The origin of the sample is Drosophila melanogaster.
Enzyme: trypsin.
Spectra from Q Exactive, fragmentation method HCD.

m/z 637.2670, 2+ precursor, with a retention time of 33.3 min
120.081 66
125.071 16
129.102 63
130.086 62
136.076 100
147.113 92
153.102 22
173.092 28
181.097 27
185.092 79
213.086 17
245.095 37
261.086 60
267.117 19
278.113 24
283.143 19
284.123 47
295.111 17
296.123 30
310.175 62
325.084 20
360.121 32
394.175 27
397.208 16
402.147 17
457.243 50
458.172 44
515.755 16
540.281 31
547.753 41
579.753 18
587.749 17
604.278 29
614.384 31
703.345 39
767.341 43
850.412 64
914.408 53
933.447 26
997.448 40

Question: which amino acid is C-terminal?
Lysine, i.e. K.

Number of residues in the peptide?
9 residues long.

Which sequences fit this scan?
DPM[Oxidation]FYM[Oxidation]FYK [very high, 99%]

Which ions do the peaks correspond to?
120.08 [imm F]; 129.10 [y1-18]; 130.09 [y1-17]; 136.08 [imm Y]; 147.11 [y1]; 185.09 [a2]; 213.09 [b2]; 245.10 [int(PM[Oxidation])]; 267.12 [int(M[Oxidation]F-28)]; 295.11 [int(M[Oxidation]F)]; 296.12 [b3-64]; 310.18 [y2]; 360.12 [b3]; 457.24 [y3]; 458.17 [int(M[Oxidation]FY)]; 540.28 [y4-64]; 547.75 [y8-64^2+]; 579.75 [y8^2+]; 604.28 [y4]; 703.35 [y5-64]; 767.34 [y5]; 850.41 [y6-64]; 914.41 [y6]; 997.45 [y7-64]

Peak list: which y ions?
y1, y2, y3, y4, y5, y6 and y8.

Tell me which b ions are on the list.
b2 and b3.